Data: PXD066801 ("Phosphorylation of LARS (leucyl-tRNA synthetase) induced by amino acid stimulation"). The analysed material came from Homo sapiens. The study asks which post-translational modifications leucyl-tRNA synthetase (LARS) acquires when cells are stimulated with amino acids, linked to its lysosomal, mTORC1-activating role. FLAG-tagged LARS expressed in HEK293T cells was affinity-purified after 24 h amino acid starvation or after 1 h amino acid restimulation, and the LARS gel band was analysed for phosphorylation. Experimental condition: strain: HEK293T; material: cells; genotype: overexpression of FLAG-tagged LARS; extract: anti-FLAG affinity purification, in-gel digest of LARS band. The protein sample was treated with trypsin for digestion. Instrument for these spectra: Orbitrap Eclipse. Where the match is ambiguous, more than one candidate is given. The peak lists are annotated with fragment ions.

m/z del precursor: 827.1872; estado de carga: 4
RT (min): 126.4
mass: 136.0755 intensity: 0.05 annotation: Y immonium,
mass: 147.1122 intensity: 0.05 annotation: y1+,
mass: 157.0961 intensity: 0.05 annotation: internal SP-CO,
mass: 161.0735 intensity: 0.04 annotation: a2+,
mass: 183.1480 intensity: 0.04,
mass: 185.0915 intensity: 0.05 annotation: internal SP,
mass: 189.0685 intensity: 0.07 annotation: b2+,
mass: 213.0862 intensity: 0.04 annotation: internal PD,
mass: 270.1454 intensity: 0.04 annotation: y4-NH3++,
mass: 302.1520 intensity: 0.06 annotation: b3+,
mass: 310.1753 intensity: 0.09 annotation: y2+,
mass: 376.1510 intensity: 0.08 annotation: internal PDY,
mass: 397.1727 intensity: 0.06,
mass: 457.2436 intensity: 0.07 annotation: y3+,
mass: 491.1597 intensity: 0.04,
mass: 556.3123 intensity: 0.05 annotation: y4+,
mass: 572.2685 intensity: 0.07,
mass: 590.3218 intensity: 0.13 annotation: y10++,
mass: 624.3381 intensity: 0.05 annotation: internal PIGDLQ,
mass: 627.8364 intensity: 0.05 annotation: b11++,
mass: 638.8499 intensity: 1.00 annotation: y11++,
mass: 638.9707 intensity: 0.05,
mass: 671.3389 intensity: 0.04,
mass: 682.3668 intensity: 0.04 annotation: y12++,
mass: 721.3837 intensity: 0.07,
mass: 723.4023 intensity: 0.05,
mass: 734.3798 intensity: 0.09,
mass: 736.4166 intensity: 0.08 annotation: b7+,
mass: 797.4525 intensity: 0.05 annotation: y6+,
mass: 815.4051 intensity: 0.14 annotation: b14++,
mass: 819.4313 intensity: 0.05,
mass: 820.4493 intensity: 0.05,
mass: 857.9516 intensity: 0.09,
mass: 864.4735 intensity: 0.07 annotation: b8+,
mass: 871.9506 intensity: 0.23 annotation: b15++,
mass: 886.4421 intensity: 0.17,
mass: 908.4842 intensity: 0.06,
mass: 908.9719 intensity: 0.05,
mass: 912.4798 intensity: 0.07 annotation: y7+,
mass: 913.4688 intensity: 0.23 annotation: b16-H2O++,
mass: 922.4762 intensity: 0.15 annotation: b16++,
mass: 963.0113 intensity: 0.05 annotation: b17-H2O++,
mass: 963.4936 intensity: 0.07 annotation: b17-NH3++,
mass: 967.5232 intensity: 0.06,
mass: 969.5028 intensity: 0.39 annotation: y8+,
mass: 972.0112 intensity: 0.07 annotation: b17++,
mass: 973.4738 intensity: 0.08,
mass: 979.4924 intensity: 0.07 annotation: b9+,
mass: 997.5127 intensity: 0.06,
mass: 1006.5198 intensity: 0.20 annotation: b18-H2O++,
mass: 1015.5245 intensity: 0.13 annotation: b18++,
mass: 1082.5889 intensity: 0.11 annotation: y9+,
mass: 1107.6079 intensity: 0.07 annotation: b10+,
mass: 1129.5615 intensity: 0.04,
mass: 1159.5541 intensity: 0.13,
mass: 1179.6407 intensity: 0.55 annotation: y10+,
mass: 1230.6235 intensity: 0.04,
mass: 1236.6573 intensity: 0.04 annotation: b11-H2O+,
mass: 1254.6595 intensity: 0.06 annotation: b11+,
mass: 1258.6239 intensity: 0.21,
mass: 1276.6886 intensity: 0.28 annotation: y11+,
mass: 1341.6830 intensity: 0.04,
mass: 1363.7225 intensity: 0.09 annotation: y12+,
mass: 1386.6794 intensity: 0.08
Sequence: GMLIAHLQDKFPDYLTVSPPIGDLQVFYK
Conf.: 0.99
Molecular formula: C156H237N35O42S | Theoretical neutral mass: 3304.7206 Da | Cleavages seen: 21 of 28 | Protein: Arginine--tRNA ligase, cytoplasmic (RARS1, P54136) | Position in protein: 246-274 | Order not shown by the fragments: G1-M2, I4-L7, P12-Y14, L24-Q25